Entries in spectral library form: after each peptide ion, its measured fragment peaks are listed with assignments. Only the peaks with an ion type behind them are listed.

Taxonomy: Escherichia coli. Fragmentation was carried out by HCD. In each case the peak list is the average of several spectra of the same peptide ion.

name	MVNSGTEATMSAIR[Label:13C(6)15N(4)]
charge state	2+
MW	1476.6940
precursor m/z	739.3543
No.	m/z	intensità (%)	assegnazione
1	102.055	49	imm. E
2	104.053	75	imm. M
3	185.127	100	y1
4	203.121	93	a2
5	231.115	29	b2
6	456.280	19	y4
7	587.319	20	y5
8	688.364	22	y6
9	759.403	42	y7
10	888.444	20	y8
11	1046.516	23	y10
12	1133.539	12	y11
13	1134.546	13	y11 isotope
14	1247.591	18	y12
END
Estimated probability: 99%

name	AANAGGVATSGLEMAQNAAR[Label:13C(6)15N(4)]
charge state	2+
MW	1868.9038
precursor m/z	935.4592
No.	m/z	intensità (%)	assegnazione
1	101.071	35	imm. Q
2	104.053	12	imm. M
3	115.087	26	a2
4	143.081	37	b2
5	185.127	74	y1
6	214.118	34	int GGV
7	228.134	41	int GVA
8	240.097	13	b3-NH3
9	256.164	16	y2
10	300.130	26	int NAGG
11	300.167	13	a4
12	327.201	24	y3
13	328.161	28	b4
14	368.156	14	b5-NH3
15	424.218	14	y4-NH3
16	425.177	38	b6-NH3
17	441.243	25	y4
18	442.203	16	b6
19	524.245	32	b7-NH3
20	541.268	14	b7
21	569.301	21	y5
22	640.340	32	y6
23	771.379	58	y7
24	900.421	40	y8
25	1070.526	58	y10
26	1157.558	69	y11
27	1258.605	69	y12
28	1329.647	100	y13
29	1428.709	17	y14
30	1485.731	19	y15
31	1542.751	25	y16
END
Estimated probability: 99%

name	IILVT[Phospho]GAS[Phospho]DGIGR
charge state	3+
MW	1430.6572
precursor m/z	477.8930
No.	m/z	intensità (%)	assegnazione
1	175.119	6	y1
2	199.180	71	a2
3	227.175	100	b2
4	228.134	2	int GIG
5	232.140	9	y2
6	326.244	5	int ILV
7	340.259	47	b3
8	402.246	26	y4
9	411.333	5	a4
10	439.328	4	b4
11	517.272	7	y5
12	554.263	4	y11-H3PO4++
13	586.294	6	y6-H3PO4
14	657.330	11	y7-H3PO4
15	684.270	5	y6
16	714.352	48	y8-H3PO4
17	716.341	2	precursor++
18	812.329	16	y8
19	895.366	3	y9-H3PO4
END
Estimated probability: 99%